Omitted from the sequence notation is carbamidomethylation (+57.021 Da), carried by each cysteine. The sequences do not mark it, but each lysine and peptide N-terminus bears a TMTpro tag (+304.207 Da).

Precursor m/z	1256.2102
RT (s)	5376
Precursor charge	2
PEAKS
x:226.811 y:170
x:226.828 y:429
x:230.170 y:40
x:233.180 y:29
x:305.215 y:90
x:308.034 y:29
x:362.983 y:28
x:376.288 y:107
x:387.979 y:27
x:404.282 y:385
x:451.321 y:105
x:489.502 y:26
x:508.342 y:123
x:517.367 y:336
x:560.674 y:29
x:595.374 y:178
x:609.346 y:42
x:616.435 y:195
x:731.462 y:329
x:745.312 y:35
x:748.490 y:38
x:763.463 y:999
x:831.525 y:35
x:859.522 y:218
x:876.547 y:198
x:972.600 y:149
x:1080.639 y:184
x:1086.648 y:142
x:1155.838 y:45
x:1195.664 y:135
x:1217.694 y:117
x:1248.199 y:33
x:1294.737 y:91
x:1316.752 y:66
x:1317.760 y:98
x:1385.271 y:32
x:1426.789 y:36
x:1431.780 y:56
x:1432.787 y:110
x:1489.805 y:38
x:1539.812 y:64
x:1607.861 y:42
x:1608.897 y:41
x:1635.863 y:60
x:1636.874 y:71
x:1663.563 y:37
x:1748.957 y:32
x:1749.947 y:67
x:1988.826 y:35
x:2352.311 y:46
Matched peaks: 451.321: y1 +K, 508.342: y2 +G, 595.374: y3 +S, 763.463: y5 +PA, 876.547: y6 +L, 1080.639: y8 +GF, 1195.664: y9 +D, 1294.737: y10 +V, 1539.812: y12 +NM, 404.282: b1 +V, 517.367: b2 +I, 616.435: b3 +V, 731.462: b4 +D, 859.522: b5 +Q, 972.600: b6 +I, 1086.648: b7 +N, 1217.694: b8 +M, 1316.752: b9 +V, 1431.780: b10 +D, 1635.863: b12 +GF, 1748.957: b13 +L, 376.288: a1, 831.525: a5, 305.215: cleaved tag, 1317.760: b9 13C, 1636.874: b12 13C, 1749.947: b13 13C
Leading candidate: VIVDQINMVDGFLPASGK 99%
Modifications: only the fixed ones; Monoisotopic mass: 2510.4064 Da; Mass error: -0.2 ppm; Backbone bonds with an ion: 15 of 17; Protein match: Uncharacterized protein (Bd2403, Q6MKI7); Residues: 85-102; Precursor neutral mass: 2510.406 Da; Stretches of unproven order: G11-F12, P14-A15

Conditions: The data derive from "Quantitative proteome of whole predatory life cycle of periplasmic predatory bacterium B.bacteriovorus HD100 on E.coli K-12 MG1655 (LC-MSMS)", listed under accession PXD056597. Sample species: Bdellovibrio bacteriovorus HD100. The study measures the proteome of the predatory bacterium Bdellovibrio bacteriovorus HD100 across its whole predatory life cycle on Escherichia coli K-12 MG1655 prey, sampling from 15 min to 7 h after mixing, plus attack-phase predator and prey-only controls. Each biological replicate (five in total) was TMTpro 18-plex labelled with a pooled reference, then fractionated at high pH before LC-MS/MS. The sample: strain: HD100 and K-12 MG1655; material: cell pellet; genotype: wild type; medium: Ca/HEPES buffer. Protein cleavage by trypsin. Data acquired on Orbitrap Fusion Lumos.